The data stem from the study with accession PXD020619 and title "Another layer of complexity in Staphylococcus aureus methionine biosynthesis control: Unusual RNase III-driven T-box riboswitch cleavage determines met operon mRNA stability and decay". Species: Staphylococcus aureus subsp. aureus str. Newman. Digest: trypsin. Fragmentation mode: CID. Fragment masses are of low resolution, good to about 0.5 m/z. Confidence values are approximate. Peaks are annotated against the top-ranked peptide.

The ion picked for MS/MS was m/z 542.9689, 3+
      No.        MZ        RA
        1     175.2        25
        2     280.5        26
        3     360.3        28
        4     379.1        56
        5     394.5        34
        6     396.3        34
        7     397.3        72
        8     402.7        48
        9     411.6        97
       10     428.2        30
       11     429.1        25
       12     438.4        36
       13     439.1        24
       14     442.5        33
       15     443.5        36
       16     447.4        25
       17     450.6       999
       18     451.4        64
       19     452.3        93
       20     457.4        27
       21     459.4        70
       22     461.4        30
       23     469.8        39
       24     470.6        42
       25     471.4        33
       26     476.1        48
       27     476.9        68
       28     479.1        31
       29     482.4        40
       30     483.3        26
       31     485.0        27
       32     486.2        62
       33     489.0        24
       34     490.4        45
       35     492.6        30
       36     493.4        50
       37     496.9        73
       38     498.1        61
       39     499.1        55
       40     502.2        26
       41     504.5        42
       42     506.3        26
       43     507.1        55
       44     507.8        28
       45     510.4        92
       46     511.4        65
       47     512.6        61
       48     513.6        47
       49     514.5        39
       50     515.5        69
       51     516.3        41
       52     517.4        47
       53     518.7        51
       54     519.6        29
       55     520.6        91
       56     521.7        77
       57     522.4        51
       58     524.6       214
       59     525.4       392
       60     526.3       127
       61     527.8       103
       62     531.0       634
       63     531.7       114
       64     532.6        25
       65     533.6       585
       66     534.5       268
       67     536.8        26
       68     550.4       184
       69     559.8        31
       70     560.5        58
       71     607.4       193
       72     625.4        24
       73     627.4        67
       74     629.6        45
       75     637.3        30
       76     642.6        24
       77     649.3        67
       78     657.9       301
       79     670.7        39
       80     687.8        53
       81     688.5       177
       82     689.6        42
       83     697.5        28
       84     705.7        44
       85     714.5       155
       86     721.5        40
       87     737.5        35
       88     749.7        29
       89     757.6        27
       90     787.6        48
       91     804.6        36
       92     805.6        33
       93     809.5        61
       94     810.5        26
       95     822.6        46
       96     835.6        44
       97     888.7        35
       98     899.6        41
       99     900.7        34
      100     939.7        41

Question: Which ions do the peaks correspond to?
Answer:
175.2,y1 +R
688.5,y5
550.4,y9++
657.9,y11++ +TN
714.5,y12++ +I
510.4,b5-H2O
411.6,b8-H2O++
525.4,b10-H2O++
607.4,y10++ or b6-H2O
689.6,y5 isotope

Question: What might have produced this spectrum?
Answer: QAITNPNTVQSIK(cam)R
Posterior probability: 0.85
Also possible: anything else, probability 0.15

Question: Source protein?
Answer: Chaperone protein DnaK (dnaK, A6QHC3), residues 56 to 69.